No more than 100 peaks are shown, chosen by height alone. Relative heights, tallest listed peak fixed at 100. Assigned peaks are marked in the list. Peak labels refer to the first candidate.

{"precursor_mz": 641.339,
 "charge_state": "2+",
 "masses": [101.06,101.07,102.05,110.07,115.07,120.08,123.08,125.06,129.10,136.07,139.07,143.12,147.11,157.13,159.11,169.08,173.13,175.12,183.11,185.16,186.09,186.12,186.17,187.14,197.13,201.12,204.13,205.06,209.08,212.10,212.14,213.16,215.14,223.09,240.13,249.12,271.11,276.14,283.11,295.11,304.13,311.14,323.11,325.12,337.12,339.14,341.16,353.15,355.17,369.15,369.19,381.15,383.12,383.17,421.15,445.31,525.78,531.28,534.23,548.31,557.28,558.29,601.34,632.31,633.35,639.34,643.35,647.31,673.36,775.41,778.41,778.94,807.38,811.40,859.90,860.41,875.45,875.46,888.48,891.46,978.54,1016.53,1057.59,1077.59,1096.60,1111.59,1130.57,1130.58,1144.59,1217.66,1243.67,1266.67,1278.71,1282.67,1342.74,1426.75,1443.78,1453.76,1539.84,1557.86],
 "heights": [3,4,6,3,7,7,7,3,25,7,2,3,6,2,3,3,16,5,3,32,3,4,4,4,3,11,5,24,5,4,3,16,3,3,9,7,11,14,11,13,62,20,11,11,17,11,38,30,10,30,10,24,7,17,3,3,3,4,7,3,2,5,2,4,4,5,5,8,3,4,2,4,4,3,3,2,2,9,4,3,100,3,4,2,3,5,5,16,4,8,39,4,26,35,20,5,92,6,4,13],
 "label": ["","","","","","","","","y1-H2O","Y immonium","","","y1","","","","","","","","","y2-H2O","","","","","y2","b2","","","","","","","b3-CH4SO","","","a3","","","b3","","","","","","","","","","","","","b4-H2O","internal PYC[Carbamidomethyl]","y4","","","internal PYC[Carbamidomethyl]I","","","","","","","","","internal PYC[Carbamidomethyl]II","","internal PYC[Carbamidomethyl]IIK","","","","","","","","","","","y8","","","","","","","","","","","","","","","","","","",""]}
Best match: M[Oxidation]GVPYC[Carbamidomethyl]IIKGK, 99%
Mods: oxidation on M1 and carbamidomethylation on C6; Molecular formula: C57H96N14O15S2; Calculated mass: 1280.6621 Da

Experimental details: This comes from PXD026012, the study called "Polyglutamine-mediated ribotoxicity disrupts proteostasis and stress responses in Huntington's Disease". The study's record names Homo sapiens and Mus musculus. Sample conditions: method: HCD, Orbitrap MS/MS peak list (MaxQuant). Protease: trypsin. The software merged each recognised isotope cluster into one peak at charge 1.